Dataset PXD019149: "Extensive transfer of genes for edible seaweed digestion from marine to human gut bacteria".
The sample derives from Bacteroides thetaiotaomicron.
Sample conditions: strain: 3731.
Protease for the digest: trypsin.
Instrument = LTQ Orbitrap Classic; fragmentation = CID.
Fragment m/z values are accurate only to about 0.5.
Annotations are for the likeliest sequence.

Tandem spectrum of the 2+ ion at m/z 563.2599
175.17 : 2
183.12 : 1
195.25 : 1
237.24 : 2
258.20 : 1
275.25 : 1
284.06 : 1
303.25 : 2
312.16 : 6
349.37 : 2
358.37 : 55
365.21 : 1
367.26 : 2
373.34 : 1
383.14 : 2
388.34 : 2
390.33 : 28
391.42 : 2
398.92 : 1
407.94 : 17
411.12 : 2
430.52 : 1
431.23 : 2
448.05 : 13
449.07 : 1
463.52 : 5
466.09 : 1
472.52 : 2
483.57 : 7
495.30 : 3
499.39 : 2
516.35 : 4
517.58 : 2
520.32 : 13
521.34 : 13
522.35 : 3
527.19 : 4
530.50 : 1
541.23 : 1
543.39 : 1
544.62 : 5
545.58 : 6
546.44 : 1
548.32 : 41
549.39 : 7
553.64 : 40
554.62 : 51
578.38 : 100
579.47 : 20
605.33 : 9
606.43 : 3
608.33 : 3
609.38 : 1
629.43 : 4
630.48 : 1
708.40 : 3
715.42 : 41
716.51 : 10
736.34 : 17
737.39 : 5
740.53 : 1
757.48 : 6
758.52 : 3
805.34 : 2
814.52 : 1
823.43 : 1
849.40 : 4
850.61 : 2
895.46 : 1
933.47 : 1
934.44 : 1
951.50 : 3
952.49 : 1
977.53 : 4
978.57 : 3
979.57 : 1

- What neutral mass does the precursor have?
  1124.505 Da, i.e. (m/z − 1.00728) × 2.

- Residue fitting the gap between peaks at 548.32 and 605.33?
  Delta = 57.01; match: glycine (G) (residue mass 57.02).

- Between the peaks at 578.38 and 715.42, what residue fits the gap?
  They sit 137.04 apart, and that matches histidine (H) (residue mass 137.06).

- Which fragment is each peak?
  175.17 is y1; 303.25 is y2; 390.33 is y3; 521.34 is y4; 578.38 is y5; 715.42 is y6; 358.37 is y6(2+); 407.94 is y7(2+); 312.16 is b3; 548.32 is b5; 605.33 is b6; 736.34 is b7; 951.50 is b9; 805.34 is b8-18; 520.32 is a5; 708.40 is a7; 554.62 is p-18(2+); 391.42 is y3 M+1; 522.35 is y4 M+1; 549.39 is b5 M+1; 579.47 is y5 M+1; 606.43 is b6 M+1; 716.51 is y6 M+1; 737.39 is b7 M+1; 952.49 is b9 M+1

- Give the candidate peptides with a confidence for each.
  (-17.03)-QAEVHGMSQR, 0.99

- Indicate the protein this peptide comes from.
  Indolepyruvate oxidoreductase (BatF92_16670, A0A679HJ15), residues 35 to 44 (not unique: other genes encoding it, 3).

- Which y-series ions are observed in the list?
  y1, y2, y3, y4, y5, y6 and y7.

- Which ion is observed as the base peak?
  m/z 578.38: y5, the last 5 residues (GMSQR), charge 1+.

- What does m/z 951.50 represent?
  The peak at m/z 951.50 is the ion b9, which here means the first 9 residues (QAEVHGMSQ), charge 1+.